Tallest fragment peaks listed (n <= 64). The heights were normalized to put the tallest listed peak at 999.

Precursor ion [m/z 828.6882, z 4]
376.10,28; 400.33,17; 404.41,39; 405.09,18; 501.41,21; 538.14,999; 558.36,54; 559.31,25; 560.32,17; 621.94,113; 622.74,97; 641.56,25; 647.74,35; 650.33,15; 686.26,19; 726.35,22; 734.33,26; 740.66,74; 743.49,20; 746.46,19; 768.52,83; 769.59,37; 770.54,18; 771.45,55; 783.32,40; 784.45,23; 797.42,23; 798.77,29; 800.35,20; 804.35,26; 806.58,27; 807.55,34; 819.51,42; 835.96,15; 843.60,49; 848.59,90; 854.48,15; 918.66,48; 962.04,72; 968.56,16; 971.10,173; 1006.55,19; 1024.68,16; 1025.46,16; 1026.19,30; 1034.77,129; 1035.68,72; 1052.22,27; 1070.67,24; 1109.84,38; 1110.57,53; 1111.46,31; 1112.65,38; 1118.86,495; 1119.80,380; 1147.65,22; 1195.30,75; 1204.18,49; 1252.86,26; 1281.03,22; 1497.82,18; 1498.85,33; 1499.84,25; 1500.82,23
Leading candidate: (tmt)-GLTGPIGPP(ox)GPAGAPGDK(tmt)GESGPSGPAGPTGAR, probability 0.20 / (tmt)-GLTGPIGPPGPAGAP(ox)GDK(tmt)GESGPSGPAGPTGAR, probability 0.15 / something unlisted, probability 0.65
The doubt is over which residue is modified.
Measured neutral mass: 3310.724 Da
Identified fragments (first sequence):
376.10,28 "unassigned"; 400.33,17 "b2"; 404.41,39 "y4"; 405.09,18 "unassigned"; 501.41,21 "unassigned"; 538.14,999 "unassigned"; 558.36,54 "unassigned"; 559.31,25 "unassigned"; 560.32,17 "unassigned"; 621.94,113 "b12-H2O++"; 622.74,97 "unassigned"; 641.56,25 "unassigned"; 647.74,35 "unassigned"; 650.33,15 "unassigned"; 686.26,19 "unassigned"; 726.35,22 "y8"; 734.33,26 "unassigned"; 740.66,74 "unassigned"; 743.49,20 "unassigned"; 746.46,19 "unassigned"; 768.52,83 "b6"; 769.59,37 "b6 M+1"; 770.54,18 "unassigned"; 771.45,55 "unassigned"; 783.32,40 "y9"; 784.45,23 "y9 M+1"; 797.42,23 "unassigned"; 798.77,29 "unassigned"; 800.35,20 "unassigned"; 804.35,26 "unassigned"; 806.58,27 "unassigned"; 807.55,34 "b7-H2O"; 819.51,42 "unassigned"; 835.96,15 "unassigned"; 843.60,49 "unassigned"; 848.59,90 "unassigned"; 854.48,15 "unassigned"; 918.66,48 "unassigned"; 962.04,72 "unassigned"; 968.56,16 "unassigned"; 971.10,173 "unassigned"; 1006.55,19 "unassigned"; 1024.68,16 "unassigned"; 1025.46,16 "unassigned"; 1026.19,30 "unassigned"; 1034.77,129 "unassigned"; 1035.68,72 "b9"; 1052.22,27 "unassigned"; 1070.67,24 "unassigned"; 1109.84,38 "unassigned"; 1110.57,53 "y23++"; 1111.46,31 "unassigned"; 1112.65,38 "unassigned"; 1118.86,495 "unassigned"; 1119.80,380 "unassigned"; 1147.65,22 "unassigned"; 1195.30,75 "unassigned"; 1204.18,49 "unassigned"; 1252.86,26 "unassigned"; 1281.03,22 "unassigned"; 1497.82,18 "unassigned"; 1498.85,33 "unassigned"; 1499.84,25 "unassigned"; 1500.82,23 "unassigned"

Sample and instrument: Source organism: Homo sapiens. Proteins were digested with trypsin. Spectra were recorded on Orbitrap Fusion Lumos using CID fragmentation. MS2 resolution: low (0.5 m/z tolerance).